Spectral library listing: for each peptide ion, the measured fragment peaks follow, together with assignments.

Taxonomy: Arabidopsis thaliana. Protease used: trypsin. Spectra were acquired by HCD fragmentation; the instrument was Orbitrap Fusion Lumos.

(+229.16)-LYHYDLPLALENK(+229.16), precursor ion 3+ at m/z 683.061
1) 110.071, 0.07 [imm H]
2) 120.081, 0.05
3) 136.076, 0.12 [imm Y]
4) 157.134, 0.02
5) 178.308, 0.30
6) 178.318, 0.06
7) 183.149, 0.15 [LP-CO internal]
8) 201.123, 0.02
9) 211.144, 0.12 [LP internal]
10) 230.170, 0.15 [cleaved tag]
11) 243.134, 0.02 [LE internal]
12) 282.181, 0.14 [PLA internal]
13) 308.194, 0.06
14) 315.259, 0.02 [a1]
15) 322.192, 0.15 [b3^2]
16) 326.171, 0.04 [DLP internal]
17) 343.254, 0.04 [b1]
18) 376.276, 0.19 [y1]
19) 389.727, 0.02
20) 395.266, 0.02 [LPLA internal]
21) 403.723, 0.04 [b4^2]
22) 416.156, 0.02 [HYD internal]
23) 425.245, 0.03
24) 460.736, 0.03
25) 461.237, 1.00 [b5^2]
26) 473.292, 0.04 [y2-NH3]
27) 490.319, 0.30 [y2]
28) 494.776, 0.07
29) 503.782, 0.13
30) 506.318, 0.16 [b2]
31) 517.779, 0.33 [b6^2]
32) 548.274, 0.04
33) 566.306, 0.31 [b7^2]
34) 586.413, 0.06
35) 601.351, 0.05 [y3-H2O]
36) 602.377, 0.02
37) 608.851, 0.02
38) 609.350, 0.02
39) 614.344, 0.02
40) 615.382, 0.04 [a3]
41) 619.361, 0.39 [y3]
42) 622.847, 0.05 [b8^2]
43) 643.377, 0.20 [b3]
44) 658.367, 0.05 [b9^2]
45) 671.395, 0.02
46) 686.407, 0.03
47) 732.445, 0.29 [y4]
48) 742.429, 0.03
49) 785.468, 0.02 [y5-H2O]
50) 803.482, 0.26 [y5]
51) 806.441, 0.04 [b4]
52) 823.466, 0.02
53) 915.571, 0.02
54) 916.566, 0.10 [y6]
55) 921.466, 0.35 [b5]
56) 1006.552, 0.05 [a6]
57) 1011.437, 0.03
58) 1013.618, 0.15 [y7]
59) 1034.548, 0.21 [b6]
60) 1040.422, 0.02
61) 1151.634, 0.02
62) 1311.570, 0.02
63) 1371.753, 0.02
64) 1957.724, 0.04
Reliability: 99%

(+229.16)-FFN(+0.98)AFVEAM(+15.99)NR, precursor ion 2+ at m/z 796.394
1) 120.081, 0.07 [imm F]
2) 136.076, 0.04
3) 175.119, 0.09 [y1]
4) 178.314, 0.09
5) 188.160, 0.03
6) 215.067, 0.03
7) 230.114, 0.03
8) 230.171, 0.44 [cleaved tag]
9) 248.181, 0.03
10) 272.136, 0.04 [y2-NH3]
11) 289.163, 0.04 [y2]
12) 298.104, 0.04
13) 349.244, 0.10 [a1]
14) 376.277, 0.15
15) 377.239, 0.19 [b1]
16) 426.163, 0.07
17) 443.238, 0.09 [y4-CH4SO]
18) 444.174, 0.04
19) 496.314, 0.06 [a2]
20) 500.213, 0.03
21) 515.211, 0.09
22) 524.308, 0.11 [b2]
23) 539.340, 0.04
24) 542.319, 0.07
25) 572.326, 0.03
26) 639.335, 0.54 [b3]
27) 653.382, 0.05
28) 658.907, 0.04
29) 702.436, 0.04
30) 710.372, 0.10 [b4]
31) 721.876, 0.03
32) 728.876, 0.13
33) 755.885, 0.04
34) 764.395, 0.90 [parent-CH4SO^2]
35) 764.896, 1.00 [parent-CH4SO^2 M+1]
36) 788.883, 0.03
37) 816.447, 0.07
38) 818.426, 0.04
39) 829.445, 0.04 [a5]
40) 832.477, 0.03
41) 845.459, 0.04
42) 846.461, 0.06
43) 857.440, 0.11 [b5]
44) 889.454, 0.47 [y8-CH4SO]
45) 928.515, 0.03 [a6]
46) 953.452, 0.10 [y8]
47) 956.510, 0.06 [b6]
48) 958.483, 0.03
49) 963.515, 0.04
50) 964.518, 0.07
51) 1004.481, 0.12 [y9-CH4SO]
52) 1068.479, 0.03 [y9]
53) 1077.599, 0.04
54) 1085.551, 0.09 [b7]
55) 1151.547, 0.09 [y10-CH4SO]
56) 1156.586, 0.04 [b8]
57) 1157.592, 0.04 [b8 M+1]
58) 1298.615, 0.03
59) 1299.632, 0.03
60) 1353.646, 0.03
61) 1369.656, 0.03
62) 1370.655, 0.10
63) 1371.656, 0.11
64) 1435.752, 0.03
Reliability: 99%

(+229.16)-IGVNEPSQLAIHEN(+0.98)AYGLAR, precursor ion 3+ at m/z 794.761
1) 110.071, 0.30 [imm H]
2) 175.119, 0.16 [y1]
3) 178.303, 0.06
4) 178.313, 0.37
5) 230.170, 0.36 [cleaved tag]
6) 267.109, 0.08 [HE internal]
7) 295.140, 0.11 [PSQ-H2O internal]
8) 313.151, 0.18 [PSQ internal]
9) 315.260, 0.07 [a1]
10) 339.167, 0.06
11) 343.255, 0.09 [b1]
12) 376.276, 0.11
13) 382.137, 0.07 [HEN(+0.98) internal]
14) 400.276, 0.09 [b2]
15) 420.244, 0.07
16) 433.297, 0.07
17) 462.740, 0.19
18) 499.345, 0.15 [b3]
19) 516.250, 0.40 [y9^2]
20) 518.786, 0.12
21) 530.351, 0.32
22) 579.325, 0.08 [y5]
23) 584.332, 0.19
24) 613.387, 0.24 [b4]
25) 617.346, 0.08
26) 650.363, 0.94 [y6]
27) 714.436, 0.11 [a5]
28) 716.716, 0.06
29) 719.385, 0.06
30) 730.349, 0.48
31) 731.389, 0.12
32) 738.306, 0.06
33) 742.430, 1.00 [b5]
34) 763.389, 0.08 [y14-H2O^2]
35) 765.390, 0.59 [y7]
36) 783.383, 0.12
37) 789.088, 0.09 [parent-NH3^3]
38) 789.889, 0.10
39) 790.137, 0.07
40) 809.446, 0.07 [b13^2]
41) 820.926, 0.06 [y15^2]
42) 850.975, 0.07
43) 860.438, 0.06
44) 873.072, 0.08
45) 882.405, 0.07
46) 894.433, 0.56 [y8]
47) 902.487, 0.09
48) 908.500, 0.19 [b7-H2O]
49) 926.514, 0.15 [b7]
50) 982.797, 0.07
51) 1000.473, 0.06
52) 1006.480, 0.09
53) 1006.811, 0.20
54) 1026.578, 0.08 [a8]
55) 1030.509, 0.08
56) 1031.492, 0.56 [y9]
57) 1036.575, 0.09
58) 1054.573, 0.44 [b8]
59) 1144.576, 0.27 [y10]
60) 1167.657, 0.15 [b9]
61) 1215.613, 0.26 [y11]
62) 1238.695, 0.34 [b10]
63) 1328.693, 0.10 [y12]
64) 1351.778, 0.20 [b11]
Reliability: 99%

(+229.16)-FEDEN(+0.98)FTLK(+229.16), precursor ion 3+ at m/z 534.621
1) 120.081, 0.53 [imm F]
2) 159.092, 0.05
3) 178.310, 0.27
4) 183.149, 0.03
5) 185.092, 0.03
6) 187.144, 0.09
7) 213.087, 0.16
8) 227.066, 0.02
9) 230.170, 0.18 [cleaved tag]
10) 231.113, 0.02
11) 239.095, 0.03
12) 274.188, 0.04
13) 370.748, 0.15
14) 376.276, 0.85 [y1]
15) 376.304, 0.03
16) 377.239, 0.06 [b1]
17) 382.223, 0.03
18) 444.301, 0.02
19) 488.358, 0.03
20) 489.361, 0.63 [y2]
21) 489.402, 0.03
22) 506.282, 0.08 [b2]
23) 522.949, 0.02
24) 528.951, 0.02
25) 531.327, 0.03
26) 546.382, 0.02
27) 583.321, 0.02
28) 590.409, 0.31 [y3]
29) 590.792, 0.03
30) 591.294, 0.04
31) 600.391, 0.03
32) 608.325, 0.18
33) 620.304, 0.03
34) 621.309, 0.32 [b3]
35) 643.435, 0.04
36) 644.411, 0.02
37) 663.364, 0.04
38) 664.371, 0.05
39) 691.361, 0.02
40) 692.366, 0.07
41) 713.442, 0.06
42) 719.469, 0.02 [y4-H2O]
43) 722.352, 0.03 [a4]
44) 729.401, 0.03
45) 732.342, 0.02 [b4-H2O]
46) 737.474, 0.03 [y4]
47) 740.489, 0.03
48) 741.463, 0.10
49) 747.411, 0.07
50) 750.351, 0.16 [b4]
51) 755.361, 0.09
52) 756.363, 0.15
53) 767.374, 0.02
54) 793.395, 0.05
55) 847.372, 0.02 [b5-H2O]
56) 855.433, 0.04
57) 864.375, 0.05
58) 865.379, 1.00 [b5]
59) 909.543, 0.03
60) 910.541, 0.06
61) 984.453, 0.04 [a6]
62) 1012.445, 0.11 [b6]
63) 1095.483, 0.10 [b7-H2O]
64) 1113.495, 0.05 [b7]
Reliability: 99%

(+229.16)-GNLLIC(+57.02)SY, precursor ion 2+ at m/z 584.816
1) 110.071, 0.06
2) 120.081, 0.13
3) 133.043, 0.19 [imm C(cam)]
4) 136.076, 0.13 [imm Y]
5) 157.061, 0.06
6) 165.054, 0.05
7) 169.097, 0.03
8) 175.119, 0.03
9) 178.310, 0.37
10) 182.081, 0.19 [y1]
11) 183.113, 0.03
12) 220.075, 0.09 [C(+57.02)S-CO internal]
13) 223.108, 0.06
14) 230.170, 0.15 [cleaved tag]
15) 248.070, 0.10 [C(+57.02)S internal]
16) 251.102, 0.04 [y2-H2O]
17) 269.113, 0.18 [y2]
18) 272.172, 0.04
19) 273.213, 0.03
20) 274.123, 0.03 [IC(+57.02) internal]
21) 314.205, 0.03
22) 320.124, 0.05
23) 343.255, 0.03
24) 359.213, 0.03
25) 367.271, 0.02
26) 376.276, 0.20
27) 376.302, 0.02
28) 400.276, 0.02
29) 401.235, 0.13 [b2]
30) 411.133, 0.04 [y3-H2O]
31) 429.143, 0.06 [y3]
32) 471.313, 0.04
33) 472.298, 0.05
34) 486.325, 0.11 [a3]
35) 489.360, 0.04
36) 513.364, 0.02
37) 514.320, 0.73 [b3]
38) 514.364, 0.03
39) 523.344, 0.04
40) 574.791, 0.03
41) 594.797, 0.06
42) 599.409, 0.12 [a4]
43) 601.345, 0.04
44) 602.871, 0.03
45) 610.377, 0.07 [b4-NH3]
46) 626.402, 0.04
47) 627.404, 1.00 [b4]
48) 636.315, 0.04
49) 650.313, 0.11
50) 681.414, 0.03
51) 706.855, 0.03
52) 712.493, 0.05 [a5]
53) 729.403, 0.03
54) 740.489, 0.37 [b5]
55) 797.910, 0.03
56) 800.439, 0.03
57) 809.509, 0.08
58) 864.973, 0.03
59) 872.526, 0.05 [a6]
60) 882.506, 0.02 [b6-H2O]
61) 897.486, 0.03
62) 900.520, 0.05 [b6]
63) 954.516, 0.08
64) 1034.504, 0.05
Reliability: 99%

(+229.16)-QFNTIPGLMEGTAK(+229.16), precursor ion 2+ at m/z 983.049
1) 120.081, 0.04 [imm F]
2) 178.306, 0.16
3) 178.316, 0.17
4) 204.086, 0.06
5) 230.170, 0.43 [cleaved tag]
6) 247.111, 0.06
7) 313.243, 0.04
8) 330.234, 0.09 [a1]
9) 358.229, 0.22 [b1]
10) 376.276, 0.25 [y1]
11) 447.313, 0.11 [y2]
12) 474.240, 0.06
13) 490.321, 0.04
14) 499.823, 0.05
15) 503.268, 0.04
16) 505.297, 0.07 [b2]
17) 547.341, 0.30
18) 548.357, 0.05 [y3]
19) 572.325, 0.08
20) 605.382, 0.17 [y4]
21) 616.353, 0.04
22) 617.352, 0.05
23) 619.340, 0.19 [b3]
24) 676.363, 0.08
25) 689.402, 0.05
26) 692.393, 0.15 [a4]
27) 697.445, 0.04
28) 702.380, 0.09 [b4-H2O]
29) 703.308, 0.07
30) 708.377, 0.04
31) 719.392, 0.05
32) 720.388, 0.50 [b4]
33) 732.355, 0.17
34) 734.424, 0.09 [y5]
35) 764.487, 0.04
36) 780.417, 0.08
37) 789.447, 0.08
38) 802.378, 0.05
39) 805.477, 0.13 [a5]
40) 815.462, 0.11 [b5-H2O]
41) 817.441, 0.06
42) 820.442, 0.06
43) 833.472, 0.40 [b5]
44) 845.439, 0.18
45) 863.455, 0.05
46) 865.466, 0.11 [y6]
47) 881.461, 0.05
48) 954.519, 0.05
49) 974.036, 0.06 [parent-H2O^2]
50) 974.531, 0.12 [parent-NH3^2]
51) 975.494, 0.04
52) 978.539, 0.04
53) 1035.572, 0.07 [y8]
54) 1055.578, 0.05
55) 1113.507, 0.04
56) 1114.612, 0.07 [y9-H2O]
57) 1131.506, 0.07
58) 1132.624, 1.00 [y9]
59) 1154.645, 0.04
60) 1245.708, 0.05 [y10]
61) 1267.732, 0.05
62) 1346.756, 0.05 [y11]
63) 1607.852, 0.04
64) 1807.970, 0.07
Reliability: 99%